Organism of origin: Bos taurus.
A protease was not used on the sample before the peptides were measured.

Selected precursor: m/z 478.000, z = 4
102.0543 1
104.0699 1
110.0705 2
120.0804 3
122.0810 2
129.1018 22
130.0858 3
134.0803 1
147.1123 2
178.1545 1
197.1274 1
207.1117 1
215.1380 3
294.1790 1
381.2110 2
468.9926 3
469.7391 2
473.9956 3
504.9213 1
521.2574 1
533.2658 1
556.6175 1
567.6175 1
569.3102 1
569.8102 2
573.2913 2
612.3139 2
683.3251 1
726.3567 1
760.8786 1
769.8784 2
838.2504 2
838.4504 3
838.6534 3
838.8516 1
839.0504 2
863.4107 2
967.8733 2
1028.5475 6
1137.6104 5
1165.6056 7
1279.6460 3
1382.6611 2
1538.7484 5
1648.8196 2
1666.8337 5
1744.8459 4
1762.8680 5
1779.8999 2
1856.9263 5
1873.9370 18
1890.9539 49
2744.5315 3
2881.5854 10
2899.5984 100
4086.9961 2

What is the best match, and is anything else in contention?
ELKKFREDHNCKSFK [99%]

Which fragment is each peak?
mz,ion
147.1123,y(1)
294.1790,y(2)
381.2110,y(3)
612.3139,y(5)
726.3567,y(6)
863.4107,y(7)
1538.7484,y(12)
769.8784,y(12)++
1666.8337,y(13)
1779.8999,y(14)
1762.8680,b(14)
129.1018,y(1)-H2O
130.0858,y(1)-NH3
760.8786,y(12)-H2O++
1648.8196,y(13)-H2O
1028.5475,b(8)-H2O
1165.6056,b(9)-H2O
1279.6460,b(10)-H2O
1382.6611,b(11)-H2O
1744.8459,b(14)-H2O
102.0543,a(1)
215.1380,a(2)
110.0705,imm H
120.0804,imm F

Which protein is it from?
Polypeptide N-acetylgalactosaminyltransferase (GALNT7, A0AAA9T153), residues 497 to 511.

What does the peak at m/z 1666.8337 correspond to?
Identity of m/z 1666.8337: y(13) - the last 13 residues (KKFREDHNCKSFK), charge 1+.

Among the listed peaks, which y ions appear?
y1, y2, y3, y5, y6, y7, y12, y13 and y14.

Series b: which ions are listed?
b14.